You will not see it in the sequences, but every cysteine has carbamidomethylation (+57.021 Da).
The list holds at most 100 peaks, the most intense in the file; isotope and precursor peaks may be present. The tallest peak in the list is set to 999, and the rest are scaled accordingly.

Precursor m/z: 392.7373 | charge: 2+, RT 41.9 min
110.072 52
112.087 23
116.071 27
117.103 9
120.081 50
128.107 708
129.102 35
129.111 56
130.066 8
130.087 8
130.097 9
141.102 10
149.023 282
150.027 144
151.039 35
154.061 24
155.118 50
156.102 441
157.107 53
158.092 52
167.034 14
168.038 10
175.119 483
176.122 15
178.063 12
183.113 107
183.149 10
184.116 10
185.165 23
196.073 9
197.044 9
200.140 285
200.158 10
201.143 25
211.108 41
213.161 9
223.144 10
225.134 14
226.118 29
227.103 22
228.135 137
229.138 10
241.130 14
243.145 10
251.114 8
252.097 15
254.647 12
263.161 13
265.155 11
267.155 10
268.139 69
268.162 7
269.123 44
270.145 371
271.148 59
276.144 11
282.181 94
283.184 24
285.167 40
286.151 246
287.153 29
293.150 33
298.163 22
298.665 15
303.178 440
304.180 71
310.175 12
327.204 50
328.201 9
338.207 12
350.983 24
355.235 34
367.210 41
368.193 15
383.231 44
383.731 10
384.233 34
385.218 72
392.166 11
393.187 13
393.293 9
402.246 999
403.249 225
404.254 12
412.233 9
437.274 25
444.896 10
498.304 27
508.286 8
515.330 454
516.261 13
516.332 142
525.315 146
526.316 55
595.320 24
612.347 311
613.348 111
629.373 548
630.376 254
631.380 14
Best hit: (+42.01)-LNLVQR
Assignment confidence: 99%
Chemical formula: C34H61N11O10; Calculated monoisotopic mass: 783.4603 Da; Precursor mass error: -0.3 ppm; Bond coverage: 5 of 5; Observed mass: 783.460 Da; Residues whose order the peaks leave open: none
Labelled peaks: 175.119 [y1+]; 303.178 [y2+]; 402.246 [y3+]; 515.330 [y4+]; 629.373 [y5+]; 156.102 [b1+]; 270.145 [b2+]; 383.231 [b3+]; 158.092 [y1-NH3+]; 285.167 [y2-H2O+]; 286.151 [y2-NH3+]; 384.233 [y3-H2O+]; 385.218 [y3-NH3+]; 498.304 [y4-NH3+]; 612.347 [y5-NH3+]; 128.107 [a1+]; 355.235 [a3+]; 185.165 [internal LV-CO]; 200.140 [internal NL-CO]; 213.161 [internal LV]; 228.135 [internal NL]; 327.204 [internal NLV]; 112.087 [immonium R-NH3]; 129.111 [a1+ 13C]; 157.107 [b1+ 13C]; 176.122 [y1+ 13C]; 201.143 [internal NL-CO 13C]; 229.138 [internal NL 13C]; 271.148 [b2+ 13C]; 287.153 [y2-NH3+ 13C]; 304.180 [y2+ 13C]; 403.249 [y3+ 13C]; 404.254 [y3+ 13C2]; 516.332 [y4+ 13C]; 613.348 [y5-NH3+ 13C]; 630.376 [y5+ 13C]; 631.380 [y5+ 13C2]

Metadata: Species of origin: Homo sapiens. Digestion was done with trypsin. Note that fragmentation was by HCD.